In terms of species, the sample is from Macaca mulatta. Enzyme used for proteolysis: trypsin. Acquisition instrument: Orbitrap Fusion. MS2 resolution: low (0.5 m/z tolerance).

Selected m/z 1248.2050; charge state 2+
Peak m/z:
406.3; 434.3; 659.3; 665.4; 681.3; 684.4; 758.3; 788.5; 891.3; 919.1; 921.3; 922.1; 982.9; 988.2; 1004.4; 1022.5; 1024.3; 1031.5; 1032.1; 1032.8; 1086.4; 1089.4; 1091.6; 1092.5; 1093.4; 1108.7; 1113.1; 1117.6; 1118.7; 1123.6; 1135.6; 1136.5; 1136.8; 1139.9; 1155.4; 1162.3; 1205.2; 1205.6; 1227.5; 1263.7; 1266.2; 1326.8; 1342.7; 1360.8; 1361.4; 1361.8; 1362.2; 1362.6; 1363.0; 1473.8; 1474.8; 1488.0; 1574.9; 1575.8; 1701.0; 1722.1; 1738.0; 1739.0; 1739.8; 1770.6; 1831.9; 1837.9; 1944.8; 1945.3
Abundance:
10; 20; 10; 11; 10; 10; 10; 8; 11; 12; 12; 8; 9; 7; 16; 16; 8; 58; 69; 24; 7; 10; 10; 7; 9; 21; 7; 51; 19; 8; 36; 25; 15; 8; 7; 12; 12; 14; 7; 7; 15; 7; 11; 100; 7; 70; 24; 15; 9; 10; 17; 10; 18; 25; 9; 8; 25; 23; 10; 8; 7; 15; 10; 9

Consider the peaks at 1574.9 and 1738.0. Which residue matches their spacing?
The difference is 163.1, which corresponds to tyrosine (Y), residue mass 163.1.

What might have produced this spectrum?
#1 [TMTpro]-EPQVYTLPPSREELTK[TMTpro] [0.99]

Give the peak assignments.
a1 at 406.3 | b1 or y1-NH3 at 434.3 | b3 at 659.3 | y3 at 665.4 | b4 at 758.3 | y13++ at 919.1 | b5 at 921.3 | b6-H2O at 1004.4 | b6 at 1022.5 | y15++ at 1031.5 | b7-H2O at 1117.6 | b7-H2O 13C at 1118.7 | b7 at 1135.6 | b7 13C at 1136.5 | y8 at 1263.7 | y9-H2O at 1342.7 | y9 at 1360.8 | y10 at 1473.8 | y11 at 1574.9 | y12 at 1738.0 | y12 13C at 1739.0

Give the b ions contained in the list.
b3, b4, b5, b6 and b7.